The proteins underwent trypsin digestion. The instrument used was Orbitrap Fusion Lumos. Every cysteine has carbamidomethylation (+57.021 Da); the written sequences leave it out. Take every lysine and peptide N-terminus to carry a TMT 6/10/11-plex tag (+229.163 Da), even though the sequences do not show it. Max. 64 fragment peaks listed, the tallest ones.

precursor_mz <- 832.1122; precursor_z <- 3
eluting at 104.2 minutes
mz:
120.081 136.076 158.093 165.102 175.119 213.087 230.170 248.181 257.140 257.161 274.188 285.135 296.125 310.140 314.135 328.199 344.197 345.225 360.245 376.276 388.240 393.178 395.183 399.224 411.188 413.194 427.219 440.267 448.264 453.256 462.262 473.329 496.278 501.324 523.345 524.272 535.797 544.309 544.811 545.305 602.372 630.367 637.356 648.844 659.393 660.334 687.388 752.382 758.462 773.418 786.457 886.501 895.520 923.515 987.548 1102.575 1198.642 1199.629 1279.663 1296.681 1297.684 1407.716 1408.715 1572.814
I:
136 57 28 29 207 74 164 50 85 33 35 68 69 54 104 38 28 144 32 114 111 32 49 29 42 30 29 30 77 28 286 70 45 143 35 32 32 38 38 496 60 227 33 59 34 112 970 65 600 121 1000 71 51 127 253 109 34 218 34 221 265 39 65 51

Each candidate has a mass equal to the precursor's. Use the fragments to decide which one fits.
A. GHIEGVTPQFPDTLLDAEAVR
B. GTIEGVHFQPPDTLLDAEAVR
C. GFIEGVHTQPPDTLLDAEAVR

B. Matched b and y ions per candidate: 12 for A, 21 for B and 14 for C.

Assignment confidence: 99%
Explained peaks:
120.081: immonium F
158.093: y1-NH3
175.119: y1
213.087: int(PD)
230.170: intact tag
257.140: int(HF-CO)
257.161: y2-NH3
274.188: y2
285.135: int(HF)
296.125: int(PDT-H2O)
310.140: int(PPD)
314.135: int(PDT)
328.199: y3-NH3
345.225: y3
360.245: a2
388.240: b2
399.224: int(IEGV)
411.188: int(PPDT)
413.194: int(HFQ)
427.219: int(PDTL)
453.256: b7-H2O++
462.262: b7++
473.329: a3
501.324: b3
524.272: int(PPDTL)
535.797: b8++
545.305: y5
602.372: a4
630.367: b4
637.356: int(PPDTLL)
648.844: y12++
659.393: a5
660.334: y6
687.388: b5
758.462: a6
773.418: y7
786.457: b6
886.501: y8
895.520: a7
923.515: b7
987.548: y9
1102.575: y10
1198.642: b9
1199.629: y11
1279.663: y12-NH3
1296.681: y12
1297.684: y12 isotope
1407.716: y13-NH3
1408.715: y13-NH3 isotope